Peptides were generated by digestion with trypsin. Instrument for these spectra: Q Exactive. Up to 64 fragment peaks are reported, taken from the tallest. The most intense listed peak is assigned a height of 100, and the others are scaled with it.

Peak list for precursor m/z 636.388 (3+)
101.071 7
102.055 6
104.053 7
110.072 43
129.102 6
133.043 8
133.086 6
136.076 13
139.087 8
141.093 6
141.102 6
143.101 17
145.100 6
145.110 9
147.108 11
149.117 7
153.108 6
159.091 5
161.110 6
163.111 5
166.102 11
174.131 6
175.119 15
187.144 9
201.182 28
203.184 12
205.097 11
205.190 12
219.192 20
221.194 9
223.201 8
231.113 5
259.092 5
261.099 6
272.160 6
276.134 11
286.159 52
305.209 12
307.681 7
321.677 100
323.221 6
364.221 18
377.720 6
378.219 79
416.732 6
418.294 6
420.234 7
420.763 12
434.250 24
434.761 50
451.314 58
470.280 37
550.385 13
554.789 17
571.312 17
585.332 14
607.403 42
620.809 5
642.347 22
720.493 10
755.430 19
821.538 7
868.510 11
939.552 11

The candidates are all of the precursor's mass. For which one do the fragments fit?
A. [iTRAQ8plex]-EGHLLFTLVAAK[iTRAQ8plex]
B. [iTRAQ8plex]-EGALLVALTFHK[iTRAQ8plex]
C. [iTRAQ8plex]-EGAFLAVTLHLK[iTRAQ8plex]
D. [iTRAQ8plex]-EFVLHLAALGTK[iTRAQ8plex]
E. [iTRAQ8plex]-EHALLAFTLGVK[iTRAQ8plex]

Candidate E. Looking at matched b and y ions, we get 2 for A, 2 for B, 2 for C, 2 for D and 16 for E.

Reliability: 99%
Peak assignments: 321.677 b3^2, 378.219 b4^2, 451.314 y1, 286.159 b2^2, 434.761 b5^2, 110.072 immonium H, 607.403 y3, 470.280 b6^2, 434.250 b1, 642.347 b3, 755.430 b4, 571.312 b2, 585.332 b8-H2O^2, 550.385 y2, 305.209 intact tag, 868.510 b5, 939.552 b6, 720.493 y4, 821.538 y5, 272.160 internal TLG, 102.055 immonium E